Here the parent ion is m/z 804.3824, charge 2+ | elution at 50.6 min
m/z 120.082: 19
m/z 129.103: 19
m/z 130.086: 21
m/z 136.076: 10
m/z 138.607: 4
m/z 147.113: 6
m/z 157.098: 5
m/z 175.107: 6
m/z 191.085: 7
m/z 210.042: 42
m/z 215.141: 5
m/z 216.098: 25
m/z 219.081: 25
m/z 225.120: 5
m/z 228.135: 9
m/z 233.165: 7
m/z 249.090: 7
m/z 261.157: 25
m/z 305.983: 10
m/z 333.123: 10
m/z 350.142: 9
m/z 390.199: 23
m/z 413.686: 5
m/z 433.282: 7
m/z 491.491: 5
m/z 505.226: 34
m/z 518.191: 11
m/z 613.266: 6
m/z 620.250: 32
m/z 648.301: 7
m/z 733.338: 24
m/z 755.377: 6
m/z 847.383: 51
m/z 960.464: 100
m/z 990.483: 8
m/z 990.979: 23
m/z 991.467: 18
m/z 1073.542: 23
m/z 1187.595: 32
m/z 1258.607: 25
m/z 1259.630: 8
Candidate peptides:
1) TTM[Oxidation]ANIINIDDEGGK, probability 99%
Modifications: oxidation on M3 | Formula: C65H110N18O27S | Precursor error: -0.4 ppm | Bond coverage: 11 of 14 | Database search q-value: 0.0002 | Protein: UDP-N-acetylmuramoyl-L-alanyl-D-glutamate--2,6-diaminopimelate ligase (murE, Q182Z8) | Location: 225-239 | Order taken from the database: T1-M3
Interpreted peaks:
y1-H2O+	129.103
y1-NH3+	130.086
y1+	147.113
a2+	175.107
internal M[Oxidation]A-CO	191.085
internal M[Oxidation]A	219.081
internal NI	228.135
internal TM[Oxidation]	249.090
y3+	261.157
internal M[Oxidation]AN	333.123
b3+	350.142
y4+	390.199
y5+	505.226
b5-NH3+	518.191
y6+	620.250
b6+	648.301
y7+	733.338
y8+	847.383
y9+	960.464
y10+	1073.542
y11+	1187.595

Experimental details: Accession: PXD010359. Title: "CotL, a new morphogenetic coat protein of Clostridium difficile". The sample originates from Clostridioides difficile 630. Experimental condition: strain: 630; material: spores; extract: total spore proteins, urea 8 M. Enzyme used for proteolysis: trypsin. Acquisition details: instrument Q Exactive HF, fragmentation HCD.